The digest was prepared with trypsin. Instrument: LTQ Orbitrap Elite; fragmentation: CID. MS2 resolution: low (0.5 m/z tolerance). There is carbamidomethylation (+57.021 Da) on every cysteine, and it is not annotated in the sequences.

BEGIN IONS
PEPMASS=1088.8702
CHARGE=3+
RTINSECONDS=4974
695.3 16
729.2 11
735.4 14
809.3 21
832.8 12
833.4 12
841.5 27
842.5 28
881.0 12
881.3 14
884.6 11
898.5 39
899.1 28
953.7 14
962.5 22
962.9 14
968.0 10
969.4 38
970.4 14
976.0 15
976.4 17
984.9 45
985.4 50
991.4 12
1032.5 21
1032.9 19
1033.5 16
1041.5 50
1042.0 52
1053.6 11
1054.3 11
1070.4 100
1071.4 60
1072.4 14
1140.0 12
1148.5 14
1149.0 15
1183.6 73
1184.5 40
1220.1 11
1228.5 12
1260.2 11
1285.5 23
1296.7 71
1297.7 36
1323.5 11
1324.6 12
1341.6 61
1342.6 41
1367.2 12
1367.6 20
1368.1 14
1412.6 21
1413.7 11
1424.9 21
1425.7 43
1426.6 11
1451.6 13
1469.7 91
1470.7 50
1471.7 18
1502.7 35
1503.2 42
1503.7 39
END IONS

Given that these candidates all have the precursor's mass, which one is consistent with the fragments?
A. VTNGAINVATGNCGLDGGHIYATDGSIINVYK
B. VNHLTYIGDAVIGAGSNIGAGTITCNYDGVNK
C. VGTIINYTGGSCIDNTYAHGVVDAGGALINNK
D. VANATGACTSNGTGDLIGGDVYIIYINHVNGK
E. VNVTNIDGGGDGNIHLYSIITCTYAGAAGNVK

Answer: B, VNHLTYIGDAVIGAGSNIGAGTITCNYDGVNK. Matches among the b and y ions: 3 for A, 22 for B, 6 for C, 2 for D and 3 for E.

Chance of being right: 0.99
Peak identities: y6 (695.3), y7 (809.3), y8 (969.4), y9 (1070.4), y12 (1341.6), y13 (1412.6), y14 (1469.7), y14++ (735.4), y20++ (985.4), b7 (841.5), b12 (1296.7), b20++ (962.5), b24++ (1148.5), b25++ (1228.5), b26++ (1285.5), b27++ (1367.6), b30++ (1503.2), y12-NH3 (1324.6), y14-H2O (1451.6), b8 or b18++ (898.5), b22-H2O++ or y21-H2O++ (1032.5), y21++ or b22++ (1041.5), b11 or y10 (1183.6), b28++ or b14 (1424.9), y8 iso1 (970.4), y9 iso1 (1071.4), b12 iso1 (1297.7), y12 iso1 (1342.6), y13 iso1 (1413.7), y14 iso1 (1470.7)